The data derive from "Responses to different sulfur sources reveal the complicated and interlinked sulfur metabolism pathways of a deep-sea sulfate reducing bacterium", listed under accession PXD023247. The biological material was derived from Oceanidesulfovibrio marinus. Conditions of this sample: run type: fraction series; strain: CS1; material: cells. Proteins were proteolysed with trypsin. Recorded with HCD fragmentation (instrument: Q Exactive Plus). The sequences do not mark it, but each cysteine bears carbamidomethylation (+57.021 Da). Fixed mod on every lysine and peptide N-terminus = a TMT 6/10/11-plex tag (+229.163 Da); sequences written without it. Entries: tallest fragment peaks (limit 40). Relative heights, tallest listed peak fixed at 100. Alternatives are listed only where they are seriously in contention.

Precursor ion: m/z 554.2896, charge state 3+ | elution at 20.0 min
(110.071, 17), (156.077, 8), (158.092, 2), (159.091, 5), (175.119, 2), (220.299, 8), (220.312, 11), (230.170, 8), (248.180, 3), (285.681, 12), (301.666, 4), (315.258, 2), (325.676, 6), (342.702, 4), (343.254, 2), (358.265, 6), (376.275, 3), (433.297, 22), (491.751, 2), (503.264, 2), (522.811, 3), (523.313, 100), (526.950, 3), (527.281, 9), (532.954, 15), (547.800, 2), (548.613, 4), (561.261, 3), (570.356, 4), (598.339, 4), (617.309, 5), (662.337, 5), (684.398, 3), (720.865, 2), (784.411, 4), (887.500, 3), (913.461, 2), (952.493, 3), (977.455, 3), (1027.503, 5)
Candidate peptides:
1) M[Oxidation]VGEWENHGK | secure, 99%
Formula: C67[13C]8H115N17[15N]2O21S | Monoisotopic mass: 1659.8445 Da | Precursor mass error: +1.5 ppm | Backbone bonds with an ion: 5 of 9 | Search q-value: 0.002 | Organism: Oceanidesulfovibrio marinus | Measured neutral mass: 1659.847 Da | Residues whose order the peaks leave open: M1-E4, W5-E6
Fragment ions: [(110.07, "imm(H)"), (159.09, "imm(W)"), (230.17, "tag ion"), (285.68, "y3^2+"), (342.70, "y4^2+"), (358.27, "y1-H2O"), (376.28, "y1"), (433.30, "y2"), (491.75, "y6-NH3^2+"), (532.95, "parent-CH4SO^3+"), (548.61, "parent-NH3^3+"), (570.36, "y3"), (598.34, "b4-CH4SO"), (662.34, "b4"), (684.40, "y4"), (913.46, "b6-CH4SO"), (977.46, "b6"), (1027.50, "b7-CH4SO")]